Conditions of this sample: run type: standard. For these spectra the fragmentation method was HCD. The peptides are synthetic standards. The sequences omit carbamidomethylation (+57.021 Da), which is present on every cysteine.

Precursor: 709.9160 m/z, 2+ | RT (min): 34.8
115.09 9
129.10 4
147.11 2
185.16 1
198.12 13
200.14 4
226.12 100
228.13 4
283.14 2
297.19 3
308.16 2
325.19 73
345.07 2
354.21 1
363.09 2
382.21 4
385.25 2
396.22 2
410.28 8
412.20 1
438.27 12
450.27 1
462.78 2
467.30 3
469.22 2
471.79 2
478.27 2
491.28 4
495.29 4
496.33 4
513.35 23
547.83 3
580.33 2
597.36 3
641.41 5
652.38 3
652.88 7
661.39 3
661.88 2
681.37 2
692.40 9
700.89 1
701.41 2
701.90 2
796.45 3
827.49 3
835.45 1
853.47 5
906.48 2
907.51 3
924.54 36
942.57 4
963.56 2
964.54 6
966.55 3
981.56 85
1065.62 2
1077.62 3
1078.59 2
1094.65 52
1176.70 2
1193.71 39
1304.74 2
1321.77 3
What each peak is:
147.11: y1
513.35: y4
641.41: y5
827.49: y6
924.54: y7
462.78: y7(2+)
981.56: y8
491.28: y8(2+)
1094.65: y9
547.83: y9(2+)
1193.71: y10
597.36: y10(2+)
1321.77: y11
661.39: y11(2+)
226.12: b2
325.19: b3
438.27: b4
495.29: b5
906.48: b8
580.33: b10(2+)
129.10: y1-18
496.33: y4-17
907.51: y7-17
964.54: y8-17
1077.62: y9-17
1176.70: y10-17
1304.74: y11-17
652.88: y11-17(2+)
308.16: b3-17
478.27: b5-17
198.12: a2
297.19: a3
410.28: a4
467.30: a5
200.14: QV-28 internal
228.13: QV internal
412.20: PWQ internal
469.22: GPWQ internal
Peptide candidates:
- PQVIGPWQPRIK | almost certain
Theoretical neutral mass: 1417.8194 Da
Error: -1.4 ppm
Share of listed intensity explained: 88%
Cleavages seen: 10 of 11
Precursor neutral mass: 1417.817 Da
Order not fixed by the main ion series: P9-R10